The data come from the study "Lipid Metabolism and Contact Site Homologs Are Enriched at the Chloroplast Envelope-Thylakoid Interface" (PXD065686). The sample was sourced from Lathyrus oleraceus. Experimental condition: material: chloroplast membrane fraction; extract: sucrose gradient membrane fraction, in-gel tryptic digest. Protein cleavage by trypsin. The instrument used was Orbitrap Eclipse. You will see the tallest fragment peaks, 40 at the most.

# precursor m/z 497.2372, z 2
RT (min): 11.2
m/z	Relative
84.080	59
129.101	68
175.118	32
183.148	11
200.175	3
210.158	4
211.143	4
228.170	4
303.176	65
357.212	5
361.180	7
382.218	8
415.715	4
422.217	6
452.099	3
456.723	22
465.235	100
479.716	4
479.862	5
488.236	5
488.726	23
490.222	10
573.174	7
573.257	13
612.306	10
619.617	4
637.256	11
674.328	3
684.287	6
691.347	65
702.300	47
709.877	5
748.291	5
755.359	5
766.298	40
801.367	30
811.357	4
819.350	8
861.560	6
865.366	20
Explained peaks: {"y1 +R": 175.118, "y3 +AD": 361.180, "y4 +E": 490.222, "y5 +M[Oxidation]": 637.256, "y6 +E": 766.298, "y7 +V": 865.366, "b2 +KV": 228.170, "b3 +E": 357.212, "b7": 819.350, "y5-CH4SO": 573.257, "y6-CH4SO": 702.300, "y6-H2O": 748.291, "y7-CH4SO": 801.367, "b2-H2O": 210.158, "b2-NH3": 211.143, "a2": 200.175, "precursor-CH4SO++": 465.235, "Imm-K-NH3": 84.080}
Putative peptide: KVEM[Oxidation]EADR (confidence 99%)
Chemical formula: C39H68N12O16S
Calculated monoisotopic mass: 992.4597 Da
Precursor error: +0.2 ppm
Share of listed intensity explained: 54%
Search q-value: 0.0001